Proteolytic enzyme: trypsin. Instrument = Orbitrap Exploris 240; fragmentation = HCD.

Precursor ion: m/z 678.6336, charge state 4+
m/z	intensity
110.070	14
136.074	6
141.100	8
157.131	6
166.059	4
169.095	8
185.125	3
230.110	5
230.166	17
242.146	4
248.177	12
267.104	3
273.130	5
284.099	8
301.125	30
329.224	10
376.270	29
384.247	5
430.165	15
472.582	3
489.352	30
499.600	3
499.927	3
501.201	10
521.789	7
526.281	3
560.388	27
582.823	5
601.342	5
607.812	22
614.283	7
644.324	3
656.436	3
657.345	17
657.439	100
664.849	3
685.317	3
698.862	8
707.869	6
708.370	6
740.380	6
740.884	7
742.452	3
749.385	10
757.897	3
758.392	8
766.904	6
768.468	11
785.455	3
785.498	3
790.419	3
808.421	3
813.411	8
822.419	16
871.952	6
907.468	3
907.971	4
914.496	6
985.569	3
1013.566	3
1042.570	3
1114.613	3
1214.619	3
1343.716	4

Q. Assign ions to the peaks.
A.
- y1, 376.270
- y2, 489.352
- y3, 560.388
- y4, 657.439
- y4^2, 329.224
- y5, 785.498
- b2, 301.125
- b3, 430.165
- b4, 501.201
- b5, 614.283
- b6, 685.317
- b7, 1042.570
- b7^2, 521.789
- b9, 1214.619
- b9^2, 607.812
- b10^2, 657.345
- b11^2, 707.869
- b12^2, 758.392
- b13^2, 822.419
- b14^2, 871.952
- b15^2, 907.468
- y5-NH3, 768.468
- b11-H2O^2, 698.862
- b12-H2O^2, 749.385
- b13-H2O^2, 813.411
- a2, 273.130
- int. PA-CO, 141.100
- int. AL-CO, 157.131
- int. PA, 169.095
- int. AL, 185.125
- int. TQ, 230.110
- int. LQ, 242.146
- int. HE, 267.104
- int. AK(tmt)GD, 601.342
- imm H, 110.070
- imm Y, 136.074
- intact tag, 230.166
- b11^2 13C, 708.370
- b15^2 13C, 907.971

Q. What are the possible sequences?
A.
- YHEALAK(tmt)GDVTTQVALQPALK(tmt) 0.99

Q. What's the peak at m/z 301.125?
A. It is b2 at m/z 301.125: the first 2 residues (YH), charge 1+.

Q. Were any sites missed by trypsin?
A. 1 skipped, after K7.

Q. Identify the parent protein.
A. Superoxide dismutase [Mn], mitochondrial (Sod2, P09671), residues 69 to 89.

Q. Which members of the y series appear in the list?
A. y1, y2, y3, y4 and y5.